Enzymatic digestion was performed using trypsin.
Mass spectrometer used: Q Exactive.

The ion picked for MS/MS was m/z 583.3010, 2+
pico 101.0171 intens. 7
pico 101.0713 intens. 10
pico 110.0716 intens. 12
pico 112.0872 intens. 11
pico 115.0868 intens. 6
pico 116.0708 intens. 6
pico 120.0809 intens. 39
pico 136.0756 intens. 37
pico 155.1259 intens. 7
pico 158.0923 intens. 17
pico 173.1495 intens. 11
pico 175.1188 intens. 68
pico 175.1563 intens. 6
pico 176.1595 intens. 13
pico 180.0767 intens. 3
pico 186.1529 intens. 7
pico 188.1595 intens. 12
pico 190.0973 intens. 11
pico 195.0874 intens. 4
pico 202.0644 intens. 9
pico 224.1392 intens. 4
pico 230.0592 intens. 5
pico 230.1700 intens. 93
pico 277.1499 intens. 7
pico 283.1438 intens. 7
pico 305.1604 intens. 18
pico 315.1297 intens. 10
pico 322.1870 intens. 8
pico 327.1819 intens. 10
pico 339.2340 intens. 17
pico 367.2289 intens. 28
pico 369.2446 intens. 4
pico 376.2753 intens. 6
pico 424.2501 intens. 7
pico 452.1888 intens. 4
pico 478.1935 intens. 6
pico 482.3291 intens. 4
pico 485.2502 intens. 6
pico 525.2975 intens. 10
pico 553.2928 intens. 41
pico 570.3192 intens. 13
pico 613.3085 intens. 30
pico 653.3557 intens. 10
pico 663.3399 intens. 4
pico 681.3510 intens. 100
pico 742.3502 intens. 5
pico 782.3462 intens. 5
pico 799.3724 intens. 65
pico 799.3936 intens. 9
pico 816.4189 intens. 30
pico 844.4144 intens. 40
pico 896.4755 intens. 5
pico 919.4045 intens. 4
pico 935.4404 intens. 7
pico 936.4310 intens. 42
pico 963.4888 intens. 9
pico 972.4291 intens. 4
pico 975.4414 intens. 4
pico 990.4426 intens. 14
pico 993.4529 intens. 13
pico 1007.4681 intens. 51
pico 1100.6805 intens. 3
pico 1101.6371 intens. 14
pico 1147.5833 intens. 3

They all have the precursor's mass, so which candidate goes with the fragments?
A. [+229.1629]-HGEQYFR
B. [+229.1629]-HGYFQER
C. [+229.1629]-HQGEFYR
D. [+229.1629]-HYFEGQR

It's A: [+229.1629]-HGEQYFR. Totals of matched b and y ions: 11 for A, 5 for B, 5 for C and 3 for D.

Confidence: 99%
Explained peaks:
m/z 101.07: imm(Q)
m/z 110.07: imm(H)
m/z 112.09: imm(R-NH3)
m/z 120.08: imm(F)
m/z 136.08: imm(Y)
m/z 158.09: y1-NH3
m/z 175.12: y1
m/z 230.17: intact tag
m/z 305.16: y2-NH3
m/z 315.13: internal GEQ
m/z 322.19: y2
m/z 339.23: a1
m/z 367.23: b1
m/z 424.25: b2
m/z 478.19: internal GEQY
m/z 485.25: y3
m/z 525.30: a3
m/z 553.29: b3
m/z 613.31: y4
m/z 653.36: a4
m/z 663.34: b4-H2O
m/z 681.35: b4
m/z 742.35: y5
m/z 782.35: y6-NH3
m/z 799.37: y6
m/z 816.42: a5
m/z 844.41: b5